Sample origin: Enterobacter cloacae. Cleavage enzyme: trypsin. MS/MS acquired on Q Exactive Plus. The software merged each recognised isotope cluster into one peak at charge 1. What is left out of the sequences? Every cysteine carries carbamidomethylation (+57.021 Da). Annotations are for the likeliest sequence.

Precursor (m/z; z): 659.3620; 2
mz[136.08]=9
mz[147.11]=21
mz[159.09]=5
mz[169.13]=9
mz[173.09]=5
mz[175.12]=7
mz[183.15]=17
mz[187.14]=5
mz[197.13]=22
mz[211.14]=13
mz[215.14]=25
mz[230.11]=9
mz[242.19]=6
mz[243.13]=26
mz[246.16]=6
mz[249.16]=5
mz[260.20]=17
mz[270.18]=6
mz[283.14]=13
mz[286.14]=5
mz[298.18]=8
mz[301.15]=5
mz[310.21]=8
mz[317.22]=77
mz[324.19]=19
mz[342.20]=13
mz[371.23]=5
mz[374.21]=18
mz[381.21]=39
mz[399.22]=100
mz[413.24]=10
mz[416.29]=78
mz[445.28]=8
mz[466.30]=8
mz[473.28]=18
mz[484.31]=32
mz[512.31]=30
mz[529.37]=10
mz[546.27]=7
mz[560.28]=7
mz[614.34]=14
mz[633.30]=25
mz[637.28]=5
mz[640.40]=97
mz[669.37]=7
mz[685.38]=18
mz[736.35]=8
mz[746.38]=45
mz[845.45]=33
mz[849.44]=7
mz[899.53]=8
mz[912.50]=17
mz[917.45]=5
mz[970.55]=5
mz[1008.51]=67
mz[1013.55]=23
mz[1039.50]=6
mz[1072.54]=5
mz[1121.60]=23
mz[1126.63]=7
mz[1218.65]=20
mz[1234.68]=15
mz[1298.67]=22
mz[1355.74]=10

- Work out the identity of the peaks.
  175.12 is y1, 546.27 is y5, 633.30 is y6, 746.38 is y7, 845.45 is y8, 1008.51 is y9, 1121.60 is y10, 1218.65 is y11, 197.13 is b2, 310.21 is b3, 473.28 is b4, 169.13 is a2, 445.28 is a4, 371.23 is VLSA internal, 374.21 is PIY internal, 136.08 is Imm-Y

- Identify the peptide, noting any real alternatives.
  VPIYVLSANGER
Probability correct: 99%
Alternative assignments: -

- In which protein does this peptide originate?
  Serine/threonine kinase YeaG (WP5S18C02_19360, A0A6S5JWG9), residues 130 to 141 (shared; other genes: 7).

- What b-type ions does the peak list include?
  b2, b3 and b4.